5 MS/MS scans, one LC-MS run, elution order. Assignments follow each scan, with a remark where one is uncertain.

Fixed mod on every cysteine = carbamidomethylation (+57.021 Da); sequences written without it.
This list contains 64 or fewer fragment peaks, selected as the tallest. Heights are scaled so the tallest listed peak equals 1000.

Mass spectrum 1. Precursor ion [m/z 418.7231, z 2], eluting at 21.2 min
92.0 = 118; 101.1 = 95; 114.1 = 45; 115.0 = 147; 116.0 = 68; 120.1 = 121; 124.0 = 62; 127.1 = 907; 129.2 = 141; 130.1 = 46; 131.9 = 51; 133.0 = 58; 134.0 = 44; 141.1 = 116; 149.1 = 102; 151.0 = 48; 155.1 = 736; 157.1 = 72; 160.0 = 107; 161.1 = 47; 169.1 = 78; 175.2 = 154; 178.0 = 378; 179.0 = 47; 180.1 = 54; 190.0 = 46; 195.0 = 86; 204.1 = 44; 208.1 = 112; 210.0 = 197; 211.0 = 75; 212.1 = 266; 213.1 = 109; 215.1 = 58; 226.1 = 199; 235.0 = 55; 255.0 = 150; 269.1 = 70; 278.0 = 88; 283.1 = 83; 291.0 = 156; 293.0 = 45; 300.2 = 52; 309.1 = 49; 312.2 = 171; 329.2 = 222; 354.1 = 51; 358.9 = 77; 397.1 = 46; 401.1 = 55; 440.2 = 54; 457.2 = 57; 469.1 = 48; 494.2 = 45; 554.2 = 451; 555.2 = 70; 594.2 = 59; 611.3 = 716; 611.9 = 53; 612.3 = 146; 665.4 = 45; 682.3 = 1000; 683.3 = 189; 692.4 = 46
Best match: GPAGPQGPR, very likely, 90%
Assignments:
92.0 = 118 unknown; 101.1 = 95 unknown; 114.1 = 45 unknown; 115.0 = 147 unknown; 116.0 = 68 unknown; 120.1 = 121 unknown; 124.0 = 62 unknown; 127.1 = 907 a2; 129.2 = 141 unknown; 130.1 = 46 unknown; 131.9 = 51 unknown; 133.0 = 58 unknown; 134.0 = 44 unknown; 141.1 = 116 unknown; 149.1 = 102 unknown; 151.0 = 48 unknown; 155.1 = 736 b2; 157.1 = 72 y1-H2O; 160.0 = 107 unknown; 161.1 = 47 unknown; 169.1 = 78 unknown; 175.2 = 154 y1; 178.0 = 378 unknown; 179.0 = 47 unknown; 180.1 = 54 unknown; 190.0 = 46 unknown; 195.0 = 86 unknown; 204.1 = 44 unknown; 208.1 = 112 b3-H2O; 210.0 = 197 unknown; 211.0 = 75 unknown; 212.1 = 266 unknown; 213.1 = 109 unknown; 215.1 = 58 unknown; 226.1 = 199 b3; 235.0 = 55 unknown; 255.0 = 150 unknown; 269.1 = 70 unknown; 278.0 = 88 unknown; 283.1 = 83 b4; 291.0 = 156 unknown; 293.0 = 45 unknown; 300.2 = 52 unknown; 309.1 = 49 unknown; 312.2 = 171 y3-NH3; 329.2 = 222 y3; 354.1 = 51 unknown; 358.9 = 77 unknown; 397.1 = 46 unknown; 401.1 = 55 unknown; 440.2 = 54 unknown; 457.2 = 57 y4; 469.1 = 48 unknown; 494.2 = 45 unknown; 554.2 = 451 y5; 555.2 = 70 y5 isotope; 594.2 = 59 unknown; 611.3 = 716 y6; 611.9 = 53 unknown; 612.3 = 146 unknown; 665.4 = 45 y7-NH3; 682.3 = 1000 y7; 683.3 = 189 y7 isotope; 692.4 = 46 unknown

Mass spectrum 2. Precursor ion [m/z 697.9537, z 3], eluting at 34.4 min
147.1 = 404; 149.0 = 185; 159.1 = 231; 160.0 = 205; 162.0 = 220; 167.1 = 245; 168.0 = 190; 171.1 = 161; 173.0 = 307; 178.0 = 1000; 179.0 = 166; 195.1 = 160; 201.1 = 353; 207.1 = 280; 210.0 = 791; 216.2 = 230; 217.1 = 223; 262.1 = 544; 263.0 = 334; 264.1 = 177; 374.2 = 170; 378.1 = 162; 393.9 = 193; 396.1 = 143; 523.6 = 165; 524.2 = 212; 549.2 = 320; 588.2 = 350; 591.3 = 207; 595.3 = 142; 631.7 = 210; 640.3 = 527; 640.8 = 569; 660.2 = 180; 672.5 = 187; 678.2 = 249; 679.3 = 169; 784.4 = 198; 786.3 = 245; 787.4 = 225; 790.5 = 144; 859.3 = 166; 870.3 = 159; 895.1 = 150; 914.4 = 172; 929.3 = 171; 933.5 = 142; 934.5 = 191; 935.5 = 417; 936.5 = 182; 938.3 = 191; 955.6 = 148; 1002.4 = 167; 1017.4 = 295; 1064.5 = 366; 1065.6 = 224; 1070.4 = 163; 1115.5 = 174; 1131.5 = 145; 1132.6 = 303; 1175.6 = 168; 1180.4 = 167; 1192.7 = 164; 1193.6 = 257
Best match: FSTWDRDNDNYEGNCAK, very likely, 90%
Assignments:
147.1 = 404 y1; 149.0 = 185 unknown; 159.1 = 231 imm. W; 160.0 = 205 unknown; 162.0 = 220 unknown; 167.1 = 245 unknown; 168.0 = 190 unknown; 171.1 = 161 unknown; 173.0 = 307 unknown; 178.0 = 1000 unknown; 179.0 = 166 unknown; 195.1 = 160 unknown; 201.1 = 353 unknown; 207.1 = 280 a2; 210.0 = 791 unknown; 216.2 = 230 unknown; 217.1 = 223 unknown; 262.1 = 544 unknown; 263.0 = 334 unknown; 264.1 = 177 unknown; 374.2 = 170 unknown; 378.1 = 162 y3; 393.9 = 193 unknown; 396.1 = 143 unknown; 523.6 = 165 unknown; 524.2 = 212 unknown; 549.2 = 320 y5; 588.2 = 350 unknown; 591.3 = 207 unknown; 595.3 = 142 unknown; 631.7 = 210 unknown; 640.3 = 527 unknown; 640.8 = 569 unknown; 660.2 = 180 y6-H2O; 672.5 = 187 unknown; 678.2 = 249 y6; 679.3 = 169 unknown; 784.4 = 198 unknown; 786.3 = 245 y13^2; 787.4 = 225 unknown; 790.5 = 144 unknown; 859.3 = 166 unknown; 870.3 = 159 unknown; 895.1 = 150 unknown; 914.4 = 172 unknown; 929.3 = 171 unknown; 933.5 = 142 unknown; 934.5 = 191 unknown; 935.5 = 417 unknown; 936.5 = 182 unknown; 938.3 = 191 b15^2 or y8-NH3; 955.6 = 148 unknown; 1002.4 = 167 unknown; 1017.4 = 295 unknown; 1064.5 = 366 unknown; 1065.6 = 224 unknown; 1070.4 = 163 y9; 1115.5 = 174 unknown; 1131.5 = 145 unknown; 1132.6 = 303 unknown; 1175.6 = 168 unknown; 1180.4 = 167 unknown; 1192.7 = 164 unknown; 1193.6 = 257 unknown

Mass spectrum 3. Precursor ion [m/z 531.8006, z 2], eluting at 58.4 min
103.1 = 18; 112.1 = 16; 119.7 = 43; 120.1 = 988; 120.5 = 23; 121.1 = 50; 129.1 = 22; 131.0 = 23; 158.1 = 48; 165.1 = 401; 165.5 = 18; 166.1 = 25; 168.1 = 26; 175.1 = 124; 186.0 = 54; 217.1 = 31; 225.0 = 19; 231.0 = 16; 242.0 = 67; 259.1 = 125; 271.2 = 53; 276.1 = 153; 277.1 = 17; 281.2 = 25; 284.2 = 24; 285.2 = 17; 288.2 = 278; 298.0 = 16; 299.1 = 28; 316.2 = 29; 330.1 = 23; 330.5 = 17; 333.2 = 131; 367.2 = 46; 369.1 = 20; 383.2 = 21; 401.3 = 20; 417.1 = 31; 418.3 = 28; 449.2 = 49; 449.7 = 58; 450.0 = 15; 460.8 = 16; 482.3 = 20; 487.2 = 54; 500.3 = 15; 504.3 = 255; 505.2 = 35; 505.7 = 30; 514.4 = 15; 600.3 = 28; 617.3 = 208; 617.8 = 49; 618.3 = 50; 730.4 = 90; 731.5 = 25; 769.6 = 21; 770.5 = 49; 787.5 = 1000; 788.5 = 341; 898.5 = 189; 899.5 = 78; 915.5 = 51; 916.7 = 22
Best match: FQGLISELR, near certain, 99%
Assignments:
103.1 = 18 unknown; 112.1 = 16 unknown; 119.7 = 43 unknown; 120.1 = 988 unknown; 120.5 = 23 unknown; 121.1 = 50 unknown; 129.1 = 22 unknown; 131.0 = 23 unknown; 158.1 = 48 y1-NH3; 165.1 = 401 unknown; 165.5 = 18 unknown; 166.1 = 25 unknown; 168.1 = 26 unknown; 175.1 = 124 y1; 186.0 = 54 unknown; 217.1 = 31 unknown; 225.0 = 19 unknown; 231.0 = 16 unknown; 242.0 = 67 unknown; 259.1 = 125 b2-NH3; 271.2 = 53 y2-NH3; 276.1 = 153 b2; 277.1 = 17 unknown; 281.2 = 25 unknown; 284.2 = 24 unknown; 285.2 = 17 unknown; 288.2 = 278 y2; 298.0 = 16 unknown; 299.1 = 28 unknown; 316.2 = 29 b3-NH3; 330.1 = 23 unknown; 330.5 = 17 unknown; 333.2 = 131 b3; 367.2 = 46 unknown; 369.1 = 20 unknown; 383.2 = 21 unknown; 401.3 = 20 unknown; 417.1 = 31 y3; 418.3 = 28 unknown; 449.2 = 49 unknown; 449.7 = 58 unknown; 450.0 = 15 unknown; 460.8 = 16 unknown; 482.3 = 20 unknown; 487.2 = 54 y4-NH3; 500.3 = 15 unknown; 504.3 = 255 y4; 505.2 = 35 y4 isotope; 505.7 = 30 unknown; 514.4 = 15 unknown; 600.3 = 28 y5-NH3; 617.3 = 208 y5; 617.8 = 49 unknown; 618.3 = 50 unknown; 730.4 = 90 y6; 731.5 = 25 y6 isotope; 769.6 = 21 unknown; 770.5 = 49 y7-NH3; 787.5 = 1000 y7; 788.5 = 341 y7 isotope; 898.5 = 189 y8-NH3; 899.5 = 78 y8-NH3 isotope; 915.5 = 51 y8; 916.7 = 22 y8 isotope

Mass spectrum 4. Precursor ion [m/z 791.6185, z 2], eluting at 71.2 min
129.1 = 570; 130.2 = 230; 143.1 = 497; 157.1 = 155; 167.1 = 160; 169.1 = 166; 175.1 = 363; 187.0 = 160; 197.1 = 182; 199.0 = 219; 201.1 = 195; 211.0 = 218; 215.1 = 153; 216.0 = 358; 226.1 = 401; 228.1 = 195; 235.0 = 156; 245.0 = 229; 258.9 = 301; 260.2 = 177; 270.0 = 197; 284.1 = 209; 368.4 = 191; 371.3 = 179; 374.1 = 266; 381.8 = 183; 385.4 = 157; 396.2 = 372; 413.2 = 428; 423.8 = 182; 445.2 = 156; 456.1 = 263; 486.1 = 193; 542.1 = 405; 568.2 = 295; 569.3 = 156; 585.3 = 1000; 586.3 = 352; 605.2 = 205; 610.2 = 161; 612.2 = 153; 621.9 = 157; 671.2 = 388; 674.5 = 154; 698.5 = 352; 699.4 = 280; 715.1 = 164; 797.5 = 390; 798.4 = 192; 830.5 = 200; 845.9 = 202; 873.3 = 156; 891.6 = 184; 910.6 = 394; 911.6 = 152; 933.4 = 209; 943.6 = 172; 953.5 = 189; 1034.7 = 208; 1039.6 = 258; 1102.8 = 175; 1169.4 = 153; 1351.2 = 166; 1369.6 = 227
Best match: none found

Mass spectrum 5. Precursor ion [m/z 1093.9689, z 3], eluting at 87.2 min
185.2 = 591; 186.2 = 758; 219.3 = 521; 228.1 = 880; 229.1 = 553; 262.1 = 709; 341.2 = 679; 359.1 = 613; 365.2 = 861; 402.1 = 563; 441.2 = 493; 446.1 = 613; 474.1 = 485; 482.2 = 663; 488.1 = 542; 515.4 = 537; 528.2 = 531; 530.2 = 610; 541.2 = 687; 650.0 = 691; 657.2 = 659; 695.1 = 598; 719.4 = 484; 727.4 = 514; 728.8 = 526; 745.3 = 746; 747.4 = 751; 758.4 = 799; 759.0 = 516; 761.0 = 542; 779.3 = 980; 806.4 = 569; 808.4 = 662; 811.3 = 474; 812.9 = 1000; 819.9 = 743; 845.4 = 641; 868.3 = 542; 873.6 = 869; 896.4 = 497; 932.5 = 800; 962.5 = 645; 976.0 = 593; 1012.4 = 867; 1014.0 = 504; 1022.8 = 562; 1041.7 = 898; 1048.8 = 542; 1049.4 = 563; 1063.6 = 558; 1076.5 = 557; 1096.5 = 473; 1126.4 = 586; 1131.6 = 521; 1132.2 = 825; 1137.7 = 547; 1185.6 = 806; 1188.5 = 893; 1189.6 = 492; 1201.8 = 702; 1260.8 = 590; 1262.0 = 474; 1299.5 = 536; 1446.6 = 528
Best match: none found

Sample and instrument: The digest was prepared with trypsin. Fragmentation method: HCD. Low-resolution MS/MS; allow 0.5 m/z on fragment masses.